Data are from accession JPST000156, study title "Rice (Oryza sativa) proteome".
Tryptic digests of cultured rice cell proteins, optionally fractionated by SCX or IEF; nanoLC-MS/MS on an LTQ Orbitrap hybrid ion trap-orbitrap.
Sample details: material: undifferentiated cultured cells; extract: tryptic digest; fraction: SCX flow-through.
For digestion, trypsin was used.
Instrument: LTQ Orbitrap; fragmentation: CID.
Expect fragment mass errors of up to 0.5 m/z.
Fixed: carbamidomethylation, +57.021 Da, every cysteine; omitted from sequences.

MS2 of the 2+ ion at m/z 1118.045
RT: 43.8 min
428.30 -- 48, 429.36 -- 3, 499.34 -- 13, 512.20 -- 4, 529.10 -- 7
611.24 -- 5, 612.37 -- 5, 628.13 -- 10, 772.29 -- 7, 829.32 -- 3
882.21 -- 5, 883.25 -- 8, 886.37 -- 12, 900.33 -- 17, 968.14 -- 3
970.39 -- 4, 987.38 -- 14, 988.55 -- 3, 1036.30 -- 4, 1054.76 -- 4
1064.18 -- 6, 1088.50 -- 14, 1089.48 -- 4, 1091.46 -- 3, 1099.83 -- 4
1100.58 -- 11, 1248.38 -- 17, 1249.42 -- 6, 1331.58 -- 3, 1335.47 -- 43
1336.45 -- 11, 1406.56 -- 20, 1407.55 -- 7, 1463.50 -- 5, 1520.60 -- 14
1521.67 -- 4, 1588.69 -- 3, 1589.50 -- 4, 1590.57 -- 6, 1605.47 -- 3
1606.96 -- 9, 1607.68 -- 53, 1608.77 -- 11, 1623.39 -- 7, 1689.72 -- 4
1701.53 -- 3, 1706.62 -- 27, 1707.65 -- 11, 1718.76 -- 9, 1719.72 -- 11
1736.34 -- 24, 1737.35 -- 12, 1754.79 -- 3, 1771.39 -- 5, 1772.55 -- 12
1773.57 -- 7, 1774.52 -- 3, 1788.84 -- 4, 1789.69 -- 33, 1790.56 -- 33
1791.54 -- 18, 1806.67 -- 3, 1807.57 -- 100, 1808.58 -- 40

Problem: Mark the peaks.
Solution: 428.30 y4, 429.36 y4 iso1, 499.34 y5, 512.20 b5-17, 529.10 b5, 611.24 b6-17, 612.37 y6, 628.13 b6, 772.29 y7, 829.32 b8, 882.21 b9-18, 883.25 b9-17, 886.37 y8, 900.33 b9, 987.38 y9 or b10, 1088.50 y10, 1089.48 y10 iso1, 1248.38 b12 or y11, 1331.58 b13-18, 1335.47 y12, 1336.45 y12 iso1, 1406.56 y13, 1407.55 y13 iso1, 1463.50 b14, 1520.60 y14, 1521.67 y14 iso1, 1590.57 y15-17, 1605.47 b15-18, 1607.68 y15, 1608.77 y15 iso1, 1689.72 y16-17, 1706.62 y16, 1707.65 y16 iso1, 1718.76 b16-18, 1719.72 b16-17, 1789.69 b17-18, 1790.56 b17-18 iso1, 1807.57 b17, 1808.58 b17 iso1

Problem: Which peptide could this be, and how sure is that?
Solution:
* SDVNIVSNASCTTNCLAPLAK [0.99]